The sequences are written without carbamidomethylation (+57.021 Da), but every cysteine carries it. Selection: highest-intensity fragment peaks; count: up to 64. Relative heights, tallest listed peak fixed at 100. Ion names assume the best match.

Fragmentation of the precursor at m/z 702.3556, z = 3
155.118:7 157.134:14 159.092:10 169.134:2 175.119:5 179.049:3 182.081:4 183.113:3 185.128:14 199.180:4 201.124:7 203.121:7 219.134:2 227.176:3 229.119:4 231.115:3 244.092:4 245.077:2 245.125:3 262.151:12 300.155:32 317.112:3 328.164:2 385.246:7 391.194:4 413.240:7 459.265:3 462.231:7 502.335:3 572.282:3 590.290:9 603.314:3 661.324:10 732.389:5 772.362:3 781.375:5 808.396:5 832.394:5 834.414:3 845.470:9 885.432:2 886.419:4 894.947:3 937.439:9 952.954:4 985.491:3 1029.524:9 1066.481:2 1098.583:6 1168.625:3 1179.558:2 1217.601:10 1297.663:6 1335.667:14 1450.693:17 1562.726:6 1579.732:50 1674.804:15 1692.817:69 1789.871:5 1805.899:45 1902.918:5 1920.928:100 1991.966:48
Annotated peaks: 175.12 y1 +R | 262.15 y2 +S | 391.19 y3 +E | 462.23 y4 +A | 590.29 y5 +Q | 661.32 y6 +A | 808.40 y7 +F | 937.44 y8 +E | 1066.48 y9 +E | 1179.56 y10 +L | 1335.67 y11 +R | 1450.69 y12 +D | 1579.73 y13 +E | 1692.82 y14 +I | 1805.90 y15 +L | 1920.93 y16 +D | 1991.97 y17 +A | 185.13 b2 +LA | 300.16 b3 +D | 413.24 b4 +L | 1168.63 b10 | 1297.66 b11 +E | 245.13 y2-NH3 | 572.28 y5-H2O | 1674.80 y14-H2O | 894.95 y15-NH3++ | 1902.92 y16-H2O | 157.13 a2 | 385.25 a4 | 199.18 int(LI-CO) | 201.12 int(DL-CO) | 227.18 int(LI) | 229.12 int(DL) | 245.08 int(ED)
Candidates, best first:
  LADLIEDRLEEFAQAESR 0.99
Mods: none
Calculated mass: 2104.0437 Da
Intensity explained: 80%
Bonds covered: 17 of 17
Protein's organism: Nematostella vectensis
Order not shown by the fragments: none

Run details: Species of origin: Nematostella vectensis. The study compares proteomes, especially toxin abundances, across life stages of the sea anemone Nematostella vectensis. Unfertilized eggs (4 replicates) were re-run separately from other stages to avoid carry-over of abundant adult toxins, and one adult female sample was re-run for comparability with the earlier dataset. Protein digestion was performed with trypsin. Spectrometer: Q Exactive. Note that fragments of known charge are reported as if singly charged.